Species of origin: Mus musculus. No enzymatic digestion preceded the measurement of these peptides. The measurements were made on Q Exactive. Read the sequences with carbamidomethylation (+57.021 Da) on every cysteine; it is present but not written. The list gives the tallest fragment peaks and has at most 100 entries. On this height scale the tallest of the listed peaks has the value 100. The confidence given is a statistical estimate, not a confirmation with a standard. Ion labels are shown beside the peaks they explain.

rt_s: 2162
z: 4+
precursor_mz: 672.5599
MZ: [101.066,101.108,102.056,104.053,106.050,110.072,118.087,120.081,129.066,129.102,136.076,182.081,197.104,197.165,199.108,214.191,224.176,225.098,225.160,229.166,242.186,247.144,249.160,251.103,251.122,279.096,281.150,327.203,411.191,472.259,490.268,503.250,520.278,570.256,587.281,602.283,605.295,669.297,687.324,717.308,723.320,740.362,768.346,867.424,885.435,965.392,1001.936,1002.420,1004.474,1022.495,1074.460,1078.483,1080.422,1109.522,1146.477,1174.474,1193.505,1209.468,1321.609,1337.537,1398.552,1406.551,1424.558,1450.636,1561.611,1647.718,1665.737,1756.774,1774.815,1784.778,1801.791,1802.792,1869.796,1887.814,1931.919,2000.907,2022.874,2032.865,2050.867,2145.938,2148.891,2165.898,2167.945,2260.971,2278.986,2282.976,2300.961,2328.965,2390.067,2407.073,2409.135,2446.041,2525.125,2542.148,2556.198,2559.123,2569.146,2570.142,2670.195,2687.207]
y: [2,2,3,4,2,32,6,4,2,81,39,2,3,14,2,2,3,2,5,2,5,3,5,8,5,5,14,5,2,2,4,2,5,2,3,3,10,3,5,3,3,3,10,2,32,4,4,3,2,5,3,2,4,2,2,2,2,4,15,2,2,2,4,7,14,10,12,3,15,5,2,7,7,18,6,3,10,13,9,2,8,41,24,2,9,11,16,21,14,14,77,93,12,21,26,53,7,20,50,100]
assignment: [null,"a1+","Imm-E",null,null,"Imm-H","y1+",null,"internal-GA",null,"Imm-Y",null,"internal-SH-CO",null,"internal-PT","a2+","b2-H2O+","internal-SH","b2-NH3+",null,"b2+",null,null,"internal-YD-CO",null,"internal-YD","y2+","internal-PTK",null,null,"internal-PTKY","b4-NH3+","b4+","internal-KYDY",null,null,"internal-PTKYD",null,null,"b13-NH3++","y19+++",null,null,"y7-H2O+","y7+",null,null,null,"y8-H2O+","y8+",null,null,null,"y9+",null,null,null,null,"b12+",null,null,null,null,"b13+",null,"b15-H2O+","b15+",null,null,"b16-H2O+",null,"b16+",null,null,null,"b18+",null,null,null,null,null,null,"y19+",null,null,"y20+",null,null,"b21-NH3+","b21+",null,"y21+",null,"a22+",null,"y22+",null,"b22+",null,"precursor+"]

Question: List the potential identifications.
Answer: KIYDGGARTEDDEQSHPTKYDYV
Match confidence: 0.99
Close rivals: none

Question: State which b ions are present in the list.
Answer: b2, b4, b12, b13, b15, b16, b18, b21 and b22.

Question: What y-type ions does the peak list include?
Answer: y1, y2, y7, y8, y9, y19, y20, y21 and y22.

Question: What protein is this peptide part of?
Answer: Claudin-18 (Cldn18, P56857), residues 242 to 264.

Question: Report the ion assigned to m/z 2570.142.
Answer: You are looking at b22+ at m/z 2570.142, which corresponds to the first 22 residues (KIYDGGARTEDDEQSHPTKYDY), charge 1+.